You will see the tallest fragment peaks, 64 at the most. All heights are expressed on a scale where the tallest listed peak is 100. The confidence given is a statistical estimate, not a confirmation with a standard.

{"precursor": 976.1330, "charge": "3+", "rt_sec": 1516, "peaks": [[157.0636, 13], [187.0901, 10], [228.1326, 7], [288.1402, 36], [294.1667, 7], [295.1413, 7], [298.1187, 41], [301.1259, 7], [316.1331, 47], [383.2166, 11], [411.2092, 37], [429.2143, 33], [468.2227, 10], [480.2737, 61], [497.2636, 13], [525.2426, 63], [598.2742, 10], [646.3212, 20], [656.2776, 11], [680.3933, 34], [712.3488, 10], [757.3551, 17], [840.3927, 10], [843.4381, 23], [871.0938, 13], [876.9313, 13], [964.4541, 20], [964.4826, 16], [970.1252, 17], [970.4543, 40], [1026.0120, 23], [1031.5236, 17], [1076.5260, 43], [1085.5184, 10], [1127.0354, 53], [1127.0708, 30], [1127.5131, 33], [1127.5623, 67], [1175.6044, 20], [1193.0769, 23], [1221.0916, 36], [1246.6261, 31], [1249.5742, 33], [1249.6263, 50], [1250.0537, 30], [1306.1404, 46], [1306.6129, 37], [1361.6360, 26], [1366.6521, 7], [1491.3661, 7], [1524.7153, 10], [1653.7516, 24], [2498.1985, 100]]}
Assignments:
y(3)+ +AHR	383.2166
y(4)+ +P	480.2737
y(6)+ +SL	680.3933
y(7)+ +Y	843.4381
y(9)+ +ST	1031.5236
y(11)+ +GS	1175.6044
y(12)+ +A	1246.6261
y(13)+ +D	1361.6360
y(14)+ +Y	1524.7153
y(15)+ +E	1653.7516
y(16)++ +V	876.9313
y(19)++ +GQI	1026.0120
y(20)++ +T	1076.5260
y(21)++ +T	1127.0354
y(23)++ +GM	1221.0916
y(24)+ +G	2498.1985
y(24)++	1249.5742
y(25)++ +L	1306.1404
y(25)+++	871.0938
b(2)+ +EW	316.1331
b(3)+ +L	429.2143
y(2)-H2O+	294.1667
b(2)-H2O+	298.1187
b(3)-H2O+	411.2092
b(4)-H2O+	468.2227
b(5)-H2O+	525.2426
b(6)-H2O+	656.2776
a(2)+	288.1402
precursor-H2O+++	970.1252
precursor-NH3+++	970.4543
Sequence: EWLGGMTTGQIVEYDAGSSTYSLPAHR
Match probability: 99%
Alternatives: -
Modified residues: none | Molecular formula: C128H192N34O43S | Theoretical neutral mass: 2925.3603 Da | Mass error: +5.8 ppm | Matched intensity: 68% | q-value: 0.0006 | Stretches of unproven order: E1-W2, G5-M6, G9-I11, G17-S18, S19-T20, S22-L23, A25-R27

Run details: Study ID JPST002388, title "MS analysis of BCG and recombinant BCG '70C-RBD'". Sauton medium cultures; culture filtrate and cell lysate separated by SDS-PAGE; 40 and 60 kDa bands excised, reduced, alkylated, in-gel trypsin digestion; nanoLC on TripleTOF 5600+ in data-dependent mode. Sample conditions: organism: Mycobacterium bovis BCG; medium: Sauton medium; extract: SDS-PAGE gel band, in-gel trypsin digest. Digest: trypsin. What were the spectra measured on? TripleTOF 5600.